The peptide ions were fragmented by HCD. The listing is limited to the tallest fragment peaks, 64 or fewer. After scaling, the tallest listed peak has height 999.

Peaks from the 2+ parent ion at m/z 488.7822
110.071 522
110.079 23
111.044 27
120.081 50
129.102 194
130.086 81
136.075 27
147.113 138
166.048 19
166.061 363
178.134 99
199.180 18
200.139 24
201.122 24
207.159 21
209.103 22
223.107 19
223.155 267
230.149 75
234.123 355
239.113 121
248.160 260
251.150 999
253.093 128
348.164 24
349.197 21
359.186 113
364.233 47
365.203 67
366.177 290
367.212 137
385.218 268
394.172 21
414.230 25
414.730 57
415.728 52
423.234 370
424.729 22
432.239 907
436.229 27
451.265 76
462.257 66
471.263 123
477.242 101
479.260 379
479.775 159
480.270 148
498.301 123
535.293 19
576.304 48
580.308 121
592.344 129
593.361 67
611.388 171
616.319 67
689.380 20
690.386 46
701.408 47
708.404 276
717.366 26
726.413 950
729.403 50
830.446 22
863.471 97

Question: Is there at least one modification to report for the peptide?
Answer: No, there is none to report.

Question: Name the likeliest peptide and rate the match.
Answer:
* LHDIIHTK - 99%

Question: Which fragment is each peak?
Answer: 110.071 imm. H, 129.102 y1-H2O, 130.086 y1-NH3, 147.113 y1, 223.155 a2, 230.149 y2-H2O, 239.113 int HT, 248.160 y2, 251.150 b2, 253.093 int HD, 348.164 b3-H2O, 364.233 int IIH, 365.203 b6++, 366.177 b3, 367.212 y3-H2O, 385.218 y3, 415.728 b7++, 423.234 y7-H2O++, 432.239 y7++, 451.265 a4, 479.260 b4, 479.775 prec-H2O++, 480.270 prec-NH3++, 498.301 y4, 592.344 b5, 611.388 y5, 701.408 a6, 708.404 y6-H2O, 726.413 y6, 729.403 b6, 830.446 b7, 863.471 y7

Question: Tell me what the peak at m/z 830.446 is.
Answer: The ion observed at m/z 830.446 is b7. It represents the first 7 residues (LHDIIHT), charge 1+.

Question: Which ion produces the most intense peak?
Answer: The peak at m/z 251.150 belongs to b2, i.e. the first 2 residues (LH), charge 1+.

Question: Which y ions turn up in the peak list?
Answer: y1, y2, y3, y4, y5, y6 and y7.

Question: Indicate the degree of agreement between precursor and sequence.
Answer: Referenced to the computed m/z of 488.7824, the error is -0.3 ppm.